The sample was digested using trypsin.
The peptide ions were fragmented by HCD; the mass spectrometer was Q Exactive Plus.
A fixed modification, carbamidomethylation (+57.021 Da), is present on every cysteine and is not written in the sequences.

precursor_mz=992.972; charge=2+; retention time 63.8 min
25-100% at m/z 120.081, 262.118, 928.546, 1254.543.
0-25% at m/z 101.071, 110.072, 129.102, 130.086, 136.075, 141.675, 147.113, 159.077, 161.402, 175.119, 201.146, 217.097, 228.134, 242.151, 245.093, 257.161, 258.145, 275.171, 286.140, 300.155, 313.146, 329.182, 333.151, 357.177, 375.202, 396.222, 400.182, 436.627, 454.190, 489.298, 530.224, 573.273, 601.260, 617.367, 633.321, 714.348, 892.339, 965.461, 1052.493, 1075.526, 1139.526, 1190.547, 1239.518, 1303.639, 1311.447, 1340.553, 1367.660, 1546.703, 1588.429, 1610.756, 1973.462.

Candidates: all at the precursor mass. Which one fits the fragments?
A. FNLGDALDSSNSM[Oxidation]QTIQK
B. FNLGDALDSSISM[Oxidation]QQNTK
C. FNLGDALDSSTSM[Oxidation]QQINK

Option A.

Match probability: 0.99
Assignments: 262.118 [b2]; 120.081 [F immonium]; 1254.543 [y11]; 258.145 [y2-NH3]; 286.140 [LGD internal]; 1139.526 [y10]; 245.093 [b2-NH3]; 489.298 [y4]; 129.102 [y1-H2O]; 275.171 [y2]; 530.224 [b5-NH3]; 1052.493 [y9]; 1367.660 [y12]; 375.202 [b3]; 601.260 [b6-NH3]; 1303.639 [y12-CH4SO]; 965.461 [y8]; 147.113 [y1]; 130.086 [y1-NH3]; 357.177 [LGDA internal]; 101.071 [Q immonium]; 257.161 [y2-H2O]; 714.348 [b7-NH3]; 228.134 [NL internal]; 1610.756 [y15]; 300.155 [DAL internal]; 617.367 [y5]; 400.182 [NLGD internal]; 242.151 [IQ internal]